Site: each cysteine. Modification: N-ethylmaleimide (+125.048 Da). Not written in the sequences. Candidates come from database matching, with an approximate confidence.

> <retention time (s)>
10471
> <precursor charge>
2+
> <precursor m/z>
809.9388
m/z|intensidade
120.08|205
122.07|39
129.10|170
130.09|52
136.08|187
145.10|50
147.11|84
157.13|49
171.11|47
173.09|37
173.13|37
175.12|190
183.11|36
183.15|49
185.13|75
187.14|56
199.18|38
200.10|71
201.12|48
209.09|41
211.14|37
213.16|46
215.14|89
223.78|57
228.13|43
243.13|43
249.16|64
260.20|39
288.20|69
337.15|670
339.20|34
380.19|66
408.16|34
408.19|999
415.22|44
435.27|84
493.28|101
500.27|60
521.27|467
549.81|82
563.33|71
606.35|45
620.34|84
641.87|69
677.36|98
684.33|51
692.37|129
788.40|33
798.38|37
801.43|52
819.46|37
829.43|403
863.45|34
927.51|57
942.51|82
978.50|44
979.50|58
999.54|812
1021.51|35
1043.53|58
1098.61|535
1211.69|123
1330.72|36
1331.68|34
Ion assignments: F immonium 120.08, internal AL-CO 157.13, internal GI 171.11, y1 175.12, internal AL 185.13, internal QA 200.10, b2 209.09, internal LV 213.16, y2 288.20, b3 337.15, a4 380.19, b4 408.19, y3 435.27, a5 493.28, y8^2 500.27, b5 521.27, y9^2 549.81, y4 563.33, y10^2 606.35, b6 620.34, y11^2 641.87, b7 677.36, y5 692.37, prec-NH3^2 801.43, y6 829.43, b9 927.51, y7 942.51, y8 999.54, y9 1098.61, y10 1211.69, b12 1331.68
Plausible peptides:
1) (-17.03)-QPQALVGIHEQFLR, 0.99
Modifications: cyclisation to pyroglutamate on the N-terminus
Chemical formula: C74H115N21O20
Calculated monoisotopic mass: 1617.8627 Da
Mass error: +0.2 ppm
Species: Drosophila melanogaster
Residues whose order the peaks leave open: Q1-P2

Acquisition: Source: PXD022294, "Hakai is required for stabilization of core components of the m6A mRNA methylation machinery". The sample analysed here came from Drosophila melanogaster. Enzymatic digestion was performed using trypsin. For these measurements the instrument was Q Exactive Plus and fragmentation was done by HCD.